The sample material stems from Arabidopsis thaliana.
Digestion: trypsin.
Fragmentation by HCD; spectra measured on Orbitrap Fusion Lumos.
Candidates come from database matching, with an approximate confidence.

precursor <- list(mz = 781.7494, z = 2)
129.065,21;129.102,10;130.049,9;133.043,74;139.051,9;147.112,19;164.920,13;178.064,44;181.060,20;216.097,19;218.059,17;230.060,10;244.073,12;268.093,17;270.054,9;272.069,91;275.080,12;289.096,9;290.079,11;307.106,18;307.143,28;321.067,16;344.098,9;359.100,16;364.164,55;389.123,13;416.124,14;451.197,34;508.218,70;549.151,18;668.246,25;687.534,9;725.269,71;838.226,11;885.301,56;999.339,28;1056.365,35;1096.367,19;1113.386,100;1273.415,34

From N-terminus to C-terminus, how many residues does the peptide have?
Peptide length = 14 residues.

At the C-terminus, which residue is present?
Lysine (K).

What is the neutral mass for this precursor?
Evaluating 2 × (m/z − 1.00728) gives 1561.484 Da.

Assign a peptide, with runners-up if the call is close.
(+42.01)-SC(+57.02)C(+57.02)GGNC(+57.02)GC(+57.02)GSGC(+57.02)K (very high)

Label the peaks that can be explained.
147.112 is y1 +K, 307.143 is y2 +C(+57.02), 364.164 is y3 +G, 451.197 is y4 +S, 508.218 is y5 +G, 668.246 is y6 +C(+57.02), 725.269 is y7 +G, 885.301 is y8 +C(+57.02), 999.339 is y9 +N, 1056.365 is y10 +G, 1113.386 is y11 +G, 1273.415 is y12 +C(+57.02), 130.049 is b1 +(+42.01)-S, 290.079 is b2 +C(+57.02), 838.226 is b7, 129.102 is y1-18, 1096.367 is y11-17, 272.069 is b2-18, 218.059 is int. C(+57.02)G, 275.080 is int. NC(+57.02), 321.067 is int. C(+57.02)C(+57.02), 389.123 is int. C(+57.02)GGN, 133.043 is immonium C(cam)

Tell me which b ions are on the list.
b1, b2 and b7.

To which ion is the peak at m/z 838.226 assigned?
The peak at m/z 838.226 is assigned to b7, which represents the first 7 residues (SCCGGNC), charge 1+.

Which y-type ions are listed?
y1, y2, y3, y4, y5, y6, y7, y8, y9, y10, y11 and y12.